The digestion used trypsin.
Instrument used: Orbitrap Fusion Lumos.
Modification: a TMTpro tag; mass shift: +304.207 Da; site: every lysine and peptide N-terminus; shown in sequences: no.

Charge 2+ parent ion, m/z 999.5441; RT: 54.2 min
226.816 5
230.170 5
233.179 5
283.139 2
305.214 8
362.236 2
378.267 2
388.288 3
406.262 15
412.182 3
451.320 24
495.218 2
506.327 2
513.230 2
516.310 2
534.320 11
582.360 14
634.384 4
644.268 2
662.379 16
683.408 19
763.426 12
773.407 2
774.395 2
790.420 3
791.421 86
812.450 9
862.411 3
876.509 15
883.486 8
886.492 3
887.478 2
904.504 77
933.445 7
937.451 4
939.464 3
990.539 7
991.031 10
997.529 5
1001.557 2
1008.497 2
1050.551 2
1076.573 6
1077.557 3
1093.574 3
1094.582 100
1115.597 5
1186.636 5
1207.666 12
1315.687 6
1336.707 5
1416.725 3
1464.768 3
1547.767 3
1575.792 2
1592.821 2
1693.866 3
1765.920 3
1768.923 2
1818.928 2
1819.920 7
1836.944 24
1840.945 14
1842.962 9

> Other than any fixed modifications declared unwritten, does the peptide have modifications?
No modifications to list.

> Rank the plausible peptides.
1. TQQEIPNAETMK (confidence 99%)

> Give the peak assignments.
  283.139 PNA internal
  305.214 whole tag
  378.267 a1
  406.262 b1
  412.182 PNAE internal
  451.320 y1
  506.327 a2
  513.230 PNAET internal
  516.310 b2-H2O
  534.320 b2
  582.360 y2
  634.384 a3
  644.268 PNAETM internal
  662.379 b3
  683.408 y3
  763.426 a4
  773.407 b4-H2O
  774.395 b4-NH3
  791.421 b4
  812.450 y4
  876.509 a5
  883.486 y5
  886.492 b5-H2O
  887.478 b5-NH3
  904.504 b5
  990.539 p-H2O 2+
  991.031 p-NH3 2+
  997.529 y6
  1001.557 b6
  1076.573 y7-H2O
  1077.557 y7-NH3
  1094.582 y7
  1115.597 b7
  1186.636 b8
  1207.666 y8
  1315.687 b9
  1336.707 y9
  1416.725 b10
  1464.768 y10
  1547.767 b11
  1575.792 y11-NH3
  1592.821 y11

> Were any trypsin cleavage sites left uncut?
No site was missed.